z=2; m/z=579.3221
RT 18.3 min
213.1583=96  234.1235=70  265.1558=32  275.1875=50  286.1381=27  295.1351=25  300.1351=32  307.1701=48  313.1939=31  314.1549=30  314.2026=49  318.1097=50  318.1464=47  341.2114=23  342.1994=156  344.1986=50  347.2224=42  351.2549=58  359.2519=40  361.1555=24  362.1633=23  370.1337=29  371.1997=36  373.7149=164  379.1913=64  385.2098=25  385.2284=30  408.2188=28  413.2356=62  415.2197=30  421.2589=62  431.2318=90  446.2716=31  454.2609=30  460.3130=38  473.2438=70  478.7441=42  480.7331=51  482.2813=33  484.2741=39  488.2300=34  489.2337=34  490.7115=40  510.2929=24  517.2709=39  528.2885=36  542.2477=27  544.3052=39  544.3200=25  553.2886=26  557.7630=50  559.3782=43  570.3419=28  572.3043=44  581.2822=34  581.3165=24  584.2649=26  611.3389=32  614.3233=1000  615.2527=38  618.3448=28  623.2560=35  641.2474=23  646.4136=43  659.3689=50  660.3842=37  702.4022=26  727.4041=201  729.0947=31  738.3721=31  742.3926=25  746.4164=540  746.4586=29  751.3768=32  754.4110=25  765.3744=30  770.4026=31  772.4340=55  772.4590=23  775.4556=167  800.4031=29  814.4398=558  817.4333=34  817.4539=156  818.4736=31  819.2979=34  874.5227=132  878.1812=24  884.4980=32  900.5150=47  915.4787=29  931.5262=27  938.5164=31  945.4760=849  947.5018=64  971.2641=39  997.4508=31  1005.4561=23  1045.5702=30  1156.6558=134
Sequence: IVMSLPLNDR
Match confidence: 0.99
Modified residues: none
Monoisotopic mass: 1156.6274 Da
Matched intensity: 41%
Bond coverage: 5 of 9
Protein match: SAGA complex subunit HFI1 (HFI1, Q12060)
Protein positions: 184-193
Protein's organism: Saccharomyces cerevisiae
Ion assignments: 517.2709 y4 | 614.3233 y5 | 727.4041 y6 | 814.4398 y7 | 945.4760 y8 | 473.2438 y8 2+ | 213.1583 b2 | 344.1986 b3 | 431.2318 b4 | 544.3200 b5 | 300.1351 VMS-H2O internal | 318.1464 VMS internal

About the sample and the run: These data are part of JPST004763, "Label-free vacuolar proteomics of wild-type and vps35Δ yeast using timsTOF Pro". Sampled organism(s): Saccharomyces cerevisiae. Sample conditions: strain: BY4741; material: isolated vacuoles; genotype: vps35 deletion; time: stationary phase. The proteins were cleaved with trypsin. MS instrument: timsTOF Pro.